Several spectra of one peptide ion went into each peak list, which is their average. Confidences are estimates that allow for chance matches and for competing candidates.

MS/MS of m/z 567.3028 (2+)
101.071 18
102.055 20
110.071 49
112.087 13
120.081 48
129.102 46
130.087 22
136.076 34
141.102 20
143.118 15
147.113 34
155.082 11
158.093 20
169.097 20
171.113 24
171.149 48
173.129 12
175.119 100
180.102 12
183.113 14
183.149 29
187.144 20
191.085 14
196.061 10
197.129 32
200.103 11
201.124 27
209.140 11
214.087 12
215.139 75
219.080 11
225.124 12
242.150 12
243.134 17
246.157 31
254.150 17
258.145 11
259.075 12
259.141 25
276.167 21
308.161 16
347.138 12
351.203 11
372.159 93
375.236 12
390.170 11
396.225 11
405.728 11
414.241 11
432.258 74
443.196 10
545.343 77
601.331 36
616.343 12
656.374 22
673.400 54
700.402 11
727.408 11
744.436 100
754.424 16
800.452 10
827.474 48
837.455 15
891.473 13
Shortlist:
1. ELM[Oxidation]AQLGVTR	high
Modified residues: oxidation on M3
Formula: C47H84N14O16S
Source protein: Glutamate synthase [NADPH] large chain (gltB, P09831)
Organism: Escherichia coli
Fragment ions: 101.071 = Q immonium, 102.055 = a1, 112.087 = R-NH3 immonium, 143.118 = internal LG-CO, 158.093 = y1-NH3, 171.113 = internal LG, 173.129 = internal VT-CO, 175.119 = y1, 183.113 = internal VT-H2O, 191.085 = internal M[Oxidation]A-CO, 200.103 = internal AQ, 201.124 = internal VT, 215.139 = a2, 219.080 = internal M[Oxidation]A, 225.124 = b2-H2O, 242.150 = internal QL, 243.134 = b2, 258.145 = internal GVT, 259.141 = y2-NH3, 276.167 = y2, 347.138 = internal M[Oxidation]AQ, 372.159 = b3-H2O, 375.236 = y3, 390.170 = b3, 414.241 = y4-H2O, 432.258 = y4, 443.196 = b4-H2O, 545.343 = y5, 656.374 = y6-NH3, 673.400 = y6, 727.408 = y7-NH3, 744.436 = y7, 827.474 = y8-CH4SO, 891.473 = y8

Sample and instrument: Organism(s): Escherichia coli. Fragmentation | HCD.